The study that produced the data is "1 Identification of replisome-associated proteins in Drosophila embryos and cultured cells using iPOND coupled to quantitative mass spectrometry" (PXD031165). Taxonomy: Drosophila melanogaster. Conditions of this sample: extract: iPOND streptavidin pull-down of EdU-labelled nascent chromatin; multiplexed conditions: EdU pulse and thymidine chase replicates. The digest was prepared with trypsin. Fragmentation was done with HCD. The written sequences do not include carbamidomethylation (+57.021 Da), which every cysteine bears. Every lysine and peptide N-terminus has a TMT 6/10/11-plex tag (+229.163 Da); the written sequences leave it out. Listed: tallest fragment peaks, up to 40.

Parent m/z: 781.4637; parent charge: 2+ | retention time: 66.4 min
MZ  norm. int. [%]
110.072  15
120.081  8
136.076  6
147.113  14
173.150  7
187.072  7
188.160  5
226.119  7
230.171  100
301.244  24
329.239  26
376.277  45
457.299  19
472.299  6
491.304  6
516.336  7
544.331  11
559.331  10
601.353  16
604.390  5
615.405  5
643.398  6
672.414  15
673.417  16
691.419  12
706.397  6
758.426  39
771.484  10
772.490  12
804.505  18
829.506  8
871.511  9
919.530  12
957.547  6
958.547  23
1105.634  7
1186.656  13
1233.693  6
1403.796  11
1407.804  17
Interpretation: VQSVDLSLDK (0.99)
Modifications: only the fixed ones; Formula: C63[13C]8H122N14[15N]2O22; Precursor mass error: -0.0 ppm; Share of listed intensity explained: 66%; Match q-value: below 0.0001; Source protein: FI21236p1 (rump, Q9VHC7); Residues: 258-267; Protein's organism: Drosophila melanogaster; Neutral mass: 1560.913 Da; Residues whose order the peaks leave open: none
Peaks accounted for:
- 230.171: whole tag
- 376.277: y1
- 758.426: b5
- 329.239: b1
- 301.244: a1
- 958.547: b7
- 457.299: b2
- 804.505: y5
- 1186.656: b9
- 691.419: y4
- 919.530: y6
- 544.331: b3
- 871.511: b6
- 516.336: a3
- 1105.634: y8
- 1233.693: y9
- 643.398: b4
- 491.304: y2
- 604.390: y3
- 615.405: a4